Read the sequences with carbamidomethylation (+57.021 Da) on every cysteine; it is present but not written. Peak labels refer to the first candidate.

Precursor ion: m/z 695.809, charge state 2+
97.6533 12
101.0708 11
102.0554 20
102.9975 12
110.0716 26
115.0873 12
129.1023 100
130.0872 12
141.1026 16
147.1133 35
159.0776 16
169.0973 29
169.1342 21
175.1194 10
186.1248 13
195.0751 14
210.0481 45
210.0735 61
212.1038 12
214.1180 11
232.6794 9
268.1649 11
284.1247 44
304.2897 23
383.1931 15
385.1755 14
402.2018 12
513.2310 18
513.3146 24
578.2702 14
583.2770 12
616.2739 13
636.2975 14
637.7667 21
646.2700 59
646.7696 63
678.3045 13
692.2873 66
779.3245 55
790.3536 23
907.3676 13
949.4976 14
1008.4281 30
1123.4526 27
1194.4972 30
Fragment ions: 101.0708 (imm. Q), 129.1023 (y1-H2O), 130.0872 (y1-NH3), 147.1133 (y1), 169.1342 (a2), 268.1649 (b3), 284.1247 (internal PAD), 383.1931 (b4), 385.1755 (internal PADT), 513.2310 (internal PADTQ), 637.7667 (y12-NH3++), 646.2700 (y12++), 646.7696 (y12++ isotope), 692.2873 (y6), 779.3245 (y7), 907.3676 (y8), 1008.4281 (y9), 1123.4526 (y10), 1194.4972 (y11)
Best candidate: VPADTQSPCCGAK
Posterior probability: 0.99
Modifications: only the fixed ones; Elemental formula: C55H91N17O21S2; Theoretical neutral mass: 1389.6017 Da; Explained intensity: 57%; Bond coverage: 8 of 12; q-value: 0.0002; Organism: Toxoplasma gondii; Measured neutral mass: 1389.603 Da; Residues the ladder does not order: P8-A12

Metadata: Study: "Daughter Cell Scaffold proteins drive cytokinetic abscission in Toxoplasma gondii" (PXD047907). Species sampled: Toxoplasma gondii GT1. Sample conditions: material: tachyzoites. Protein digestion was performed with trypsin. The mass spectrometer was Q Exactive.